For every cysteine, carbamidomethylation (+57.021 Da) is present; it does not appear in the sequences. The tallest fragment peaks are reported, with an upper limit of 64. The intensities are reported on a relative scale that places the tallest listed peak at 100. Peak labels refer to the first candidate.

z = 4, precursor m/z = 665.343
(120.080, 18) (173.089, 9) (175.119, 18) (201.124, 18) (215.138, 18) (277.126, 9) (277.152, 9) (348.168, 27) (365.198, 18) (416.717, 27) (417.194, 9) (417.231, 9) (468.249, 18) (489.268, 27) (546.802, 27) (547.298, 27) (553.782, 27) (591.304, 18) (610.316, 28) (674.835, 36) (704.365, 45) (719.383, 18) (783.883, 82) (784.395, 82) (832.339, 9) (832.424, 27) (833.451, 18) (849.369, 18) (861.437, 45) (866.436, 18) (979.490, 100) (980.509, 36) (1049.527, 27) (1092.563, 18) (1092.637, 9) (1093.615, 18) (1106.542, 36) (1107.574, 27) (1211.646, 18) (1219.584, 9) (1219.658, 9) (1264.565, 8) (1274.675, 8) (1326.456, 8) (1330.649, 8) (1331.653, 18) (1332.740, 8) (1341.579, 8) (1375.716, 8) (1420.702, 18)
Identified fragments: 175.119 -> y(1), 861.437 -> y(8), 1049.527 -> y(10), 1106.542 -> y(11), 553.782 -> y(11) 2+, 610.316 -> y(12) 2+, 674.835 -> y(13) 2+, 783.883 -> y(15) 2+, 704.365 -> b(6), 832.424 -> b(7), 416.717 -> b(7) 2+, 979.490 -> b(8), 1092.563 -> b(9), 546.802 -> b(9) 2+, 1330.649 -> y(13)-H2O, 1331.653 -> y(13)-NH3, 201.124 -> int SI, 120.080 -> immonium F
Best hit: NPEHLIQFLFAELGTSGSIDGEKR (high, 90%)
Formula: C118H184N32O38
Calculated monoisotopic mass: 2657.3449 Da
Share of listed intensity explained: 52%
Bond coverage: 10 of 23
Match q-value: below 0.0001
Neutral mass: 2657.343 Da
Order not fixed by the main ion series: N1-I6, F10-A11, T15-S16, G17-K23

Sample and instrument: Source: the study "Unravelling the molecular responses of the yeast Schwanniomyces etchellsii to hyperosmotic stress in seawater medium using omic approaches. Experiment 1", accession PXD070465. Sample conditions: organism: Schwanniomyces etchellsii; strain: CECT 11406; material: yeast cells. The proteins underwent trypsin digestion. The peptides were measured on TripleTOF 6600+.